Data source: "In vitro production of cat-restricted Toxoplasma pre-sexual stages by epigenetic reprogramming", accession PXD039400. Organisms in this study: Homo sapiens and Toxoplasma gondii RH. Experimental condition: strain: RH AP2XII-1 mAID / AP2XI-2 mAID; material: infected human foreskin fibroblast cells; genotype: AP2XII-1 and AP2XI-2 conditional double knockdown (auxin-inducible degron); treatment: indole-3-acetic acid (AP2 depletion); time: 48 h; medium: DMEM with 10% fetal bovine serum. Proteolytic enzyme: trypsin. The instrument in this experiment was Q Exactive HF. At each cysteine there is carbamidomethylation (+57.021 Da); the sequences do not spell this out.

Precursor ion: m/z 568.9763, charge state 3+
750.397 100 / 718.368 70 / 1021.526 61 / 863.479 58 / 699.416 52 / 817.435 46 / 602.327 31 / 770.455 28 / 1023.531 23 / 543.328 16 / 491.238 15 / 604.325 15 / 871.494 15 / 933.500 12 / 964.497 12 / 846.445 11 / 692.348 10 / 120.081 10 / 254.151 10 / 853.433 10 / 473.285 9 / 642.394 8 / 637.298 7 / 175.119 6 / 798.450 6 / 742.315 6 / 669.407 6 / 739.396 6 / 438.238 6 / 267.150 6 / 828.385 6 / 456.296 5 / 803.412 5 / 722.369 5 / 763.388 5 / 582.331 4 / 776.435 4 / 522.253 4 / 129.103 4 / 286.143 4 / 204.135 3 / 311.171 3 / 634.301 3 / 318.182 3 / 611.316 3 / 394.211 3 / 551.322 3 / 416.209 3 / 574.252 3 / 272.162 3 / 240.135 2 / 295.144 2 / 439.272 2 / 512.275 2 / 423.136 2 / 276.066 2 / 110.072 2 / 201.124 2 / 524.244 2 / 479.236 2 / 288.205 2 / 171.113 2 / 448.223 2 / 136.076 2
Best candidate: FFSAAPAAATAGVSPLAR [99%]
Formula: C78H121N21O22
Calculated monoisotopic mass: 1703.8995 Da
Precursor mass error: +4.4 ppm
Intensity explained: 23%
Backbone bonds with an ion: 11 of 17
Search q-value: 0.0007
Measured neutral mass: 1703.907 Da
Order not shown by the fragments: S3-A5, P6-A7, P15-A17
Peak annotations: 120.081: imm. F | 175.119: y1 | 240.135: internal-AAP | 267.150: a2 | 272.162: y5^2 | 295.144: b2 | 311.171: internal-AAPA | 439.272: y4-NH3 | 456.296: y4 | 524.244: b5 | 543.328: y5 | 582.331: y13-H2O^2 | 642.394: y6 | 692.348: b7 | 699.416: y7 | 763.388: b8 | 770.455: y8 | 871.494: y9